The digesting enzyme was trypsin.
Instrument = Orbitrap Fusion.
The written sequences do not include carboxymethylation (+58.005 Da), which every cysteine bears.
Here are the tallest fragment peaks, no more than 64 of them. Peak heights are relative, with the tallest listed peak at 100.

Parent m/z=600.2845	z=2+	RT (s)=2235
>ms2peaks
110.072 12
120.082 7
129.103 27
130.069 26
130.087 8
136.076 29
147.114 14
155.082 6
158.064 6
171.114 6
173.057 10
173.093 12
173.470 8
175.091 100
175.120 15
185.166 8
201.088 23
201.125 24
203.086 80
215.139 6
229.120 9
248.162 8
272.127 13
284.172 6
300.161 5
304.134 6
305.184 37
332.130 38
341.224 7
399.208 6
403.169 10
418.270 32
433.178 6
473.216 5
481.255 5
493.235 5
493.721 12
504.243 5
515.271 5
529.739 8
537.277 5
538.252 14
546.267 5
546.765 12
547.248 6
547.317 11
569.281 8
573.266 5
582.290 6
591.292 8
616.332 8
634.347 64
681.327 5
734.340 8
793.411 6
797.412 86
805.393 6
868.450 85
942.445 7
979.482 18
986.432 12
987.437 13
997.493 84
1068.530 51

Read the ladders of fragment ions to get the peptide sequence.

The precursor appears at m/z 600.2845 with charge 2+; its neutral mass is 1198.554 Da.

y series, reading in from the C-terminus, initial value water plus a proton (19.018):
y1 147.114: +128.096 = K
y2 248.162: +101.048 = T
y3 305.184: +57.022 = G
y4 418.270: +113.086 = L/I
y5 547.317: +129.047 = E
y6 634.347: +87.030 = S
y7 797.412: +163.065 = Y
y8 868.450: +71.038 = A
y9 997.493: +129.043 = E
y10 1068.530: +71.037 = A
MH+ minus the last y ion: 131.03 = M

From the N-terminus, the b series, with one proton (1.007) as its origin:
b2 203.086: +202.079 = a gap consistent with A + M, or D + S, or T + T
b3 332.130: +129.044 = E
b4 403.169: +71.039 = A

The assignment is MAEAYSEIGTK, and calculation gives its mass as 1198.554 Da. Note that the steps do not separate L from I.

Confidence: 0.99
Peak labels: a2 (175.09), y7 (797.41), y8 (868.45), y9 (997.49), b2 (203.09), y6 (634.35), y10 (1068.53), b3 (332.13), y3 (305.18), y4 (418.27), immonium Y (136.08), y1-H2O (129.10), int. AE (201.09), y9-H2O (979.48), y1 (147.11), int. AEA (272.13), int. AE-CO (173.09), y5 (547.32), b4 (403.17), y2 (248.16), y1-NH3 (130.09), y6-H2O (616.33), y7 2+ (399.21), a3 (304.13), int. IG (171.11), int. YSEI (493.24)